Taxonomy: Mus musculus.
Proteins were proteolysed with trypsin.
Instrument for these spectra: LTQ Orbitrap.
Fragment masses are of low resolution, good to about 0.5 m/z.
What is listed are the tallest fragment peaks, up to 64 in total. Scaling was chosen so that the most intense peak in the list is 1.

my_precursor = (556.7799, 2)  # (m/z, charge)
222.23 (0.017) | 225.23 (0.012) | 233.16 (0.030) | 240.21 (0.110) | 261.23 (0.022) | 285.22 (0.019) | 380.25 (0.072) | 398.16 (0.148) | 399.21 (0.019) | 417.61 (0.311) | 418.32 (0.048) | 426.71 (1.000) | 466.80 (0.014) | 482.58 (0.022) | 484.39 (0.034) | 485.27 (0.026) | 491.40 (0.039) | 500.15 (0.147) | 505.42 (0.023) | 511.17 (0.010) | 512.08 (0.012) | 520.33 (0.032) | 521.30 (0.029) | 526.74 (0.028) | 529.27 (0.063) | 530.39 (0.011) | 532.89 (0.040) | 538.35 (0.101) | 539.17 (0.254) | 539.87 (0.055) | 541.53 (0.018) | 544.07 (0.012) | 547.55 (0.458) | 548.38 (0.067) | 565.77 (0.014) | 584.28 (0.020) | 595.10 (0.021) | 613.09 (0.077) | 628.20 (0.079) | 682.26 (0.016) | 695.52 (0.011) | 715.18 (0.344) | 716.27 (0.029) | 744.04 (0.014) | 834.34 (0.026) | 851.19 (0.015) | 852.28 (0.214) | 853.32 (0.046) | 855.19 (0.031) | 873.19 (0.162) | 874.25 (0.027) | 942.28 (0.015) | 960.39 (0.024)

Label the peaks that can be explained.
240.21 → y(2) +SK(+6.02)
529.27 → y(4) +C(+57.02)E
628.20 → y(5) +V
715.18 → y(6) +S
852.28 → y(7) +H
426.71 → y(7)++
500.15 → y(8)++ +F
261.23 → b(2) +LF
398.16 → b(3) +H
873.19 → b(7)
960.39 → b(8) +S
834.34 → y(7)-H2O
417.61 → y(7)-H2O++
380.25 → b(3)-H2O
855.19 → b(7)-H2O
233.16 → a(2)
547.55 → prec-H2O++
399.21 → b(3) isotope
530.39 → y(4) isotope
853.32 → y(7) isotope
874.25 → b(7) isotope

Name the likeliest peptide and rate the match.
LFHSVC(+57.02)ESK(+6.02)
Estimated confidence: 99%

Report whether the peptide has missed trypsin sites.
It has none.

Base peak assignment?
What appears at m/z 426.71 is y(7)++, namely the last 7 residues (HSVCESK), charge 2+.

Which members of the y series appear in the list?
y2, y4, y5, y6, y7 and y8.